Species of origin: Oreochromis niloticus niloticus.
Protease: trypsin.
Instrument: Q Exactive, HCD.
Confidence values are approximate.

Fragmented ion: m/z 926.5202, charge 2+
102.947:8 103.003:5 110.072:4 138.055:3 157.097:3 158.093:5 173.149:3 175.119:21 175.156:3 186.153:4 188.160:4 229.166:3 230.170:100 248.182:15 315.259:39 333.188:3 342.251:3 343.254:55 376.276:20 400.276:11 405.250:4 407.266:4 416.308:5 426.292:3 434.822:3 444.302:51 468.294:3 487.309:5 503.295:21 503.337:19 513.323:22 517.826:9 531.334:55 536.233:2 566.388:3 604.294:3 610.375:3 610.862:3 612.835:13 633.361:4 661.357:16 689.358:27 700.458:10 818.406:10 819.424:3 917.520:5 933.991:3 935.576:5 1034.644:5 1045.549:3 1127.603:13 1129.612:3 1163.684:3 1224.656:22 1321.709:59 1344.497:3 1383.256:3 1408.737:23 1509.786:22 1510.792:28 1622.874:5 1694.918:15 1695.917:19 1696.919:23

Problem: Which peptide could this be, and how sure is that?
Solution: [TMT6plex]-LTSPPPLVEGEGLASR
Confidence in the match: 90%
Alternative assignments: none in contention

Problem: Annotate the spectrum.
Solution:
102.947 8 ?
103.003 5 ?
110.072 4 ?
138.055 3 ?
157.097 3 ?
158.093 5 y(1)-NH3
173.149 3 ?
175.119 21 y(1)
175.156 3 ?
186.153 4 ?
188.160 4 ?
229.166 3 ?
230.170 100 intact tag
248.182 15 ?
315.259 39 a(1)
333.188 3 y(3)
342.251 3 ?
343.254 55 b(1)
376.276 20 ?
400.276 11 ?
405.250 4 PPPL internal
407.266 4 PPLV internal
416.308 5 a(2)
426.292 3 b(2)-H2O
434.822 3 ?
444.302 51 b(2)
468.294 3 ?
487.309 5 ?
503.295 21 y(5)
503.337 19 a(3)
513.323 22 b(3)-H2O
517.826 9 ?
531.334 55 b(3)
536.233 2 ?
566.388 3 ?
604.294 3 ?
610.375 3 b(4)-H2O
610.862 3 ?
612.835 13 y(12)(2+)
633.361 4 PPPLVE internal
661.357 16 y(13)(2+)
689.358 27 y(7)
700.458 10 ?
818.406 10 y(8)
819.424 3 ?
917.520 5 precursor-H2O(2+)
933.991 3 ?
935.576 5 b(7)
1034.644 5 b(8)
1045.549 3 ?
1127.603 13 y(11)
1129.612 3 ?
1163.684 3 b(9)
1224.656 22 y(12)
1321.709 59 y(13)
1344.497 3 ?
1383.256 3 ?
1408.737 23 y(14)
1509.786 22 y(15)
1510.792 28 y(15) 13C
1622.874 5 ?
1694.918 15 ?
1695.917 19 ?
1696.919 23 ?

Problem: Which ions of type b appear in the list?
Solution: b1, b2, b3, b7, b8 and b9.

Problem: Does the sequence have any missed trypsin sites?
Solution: Count: 0.

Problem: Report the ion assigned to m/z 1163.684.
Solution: m/z 1163.684 is labelled b(9), which refers to the first 9 residues (LTSPPPLVE), charge 1+.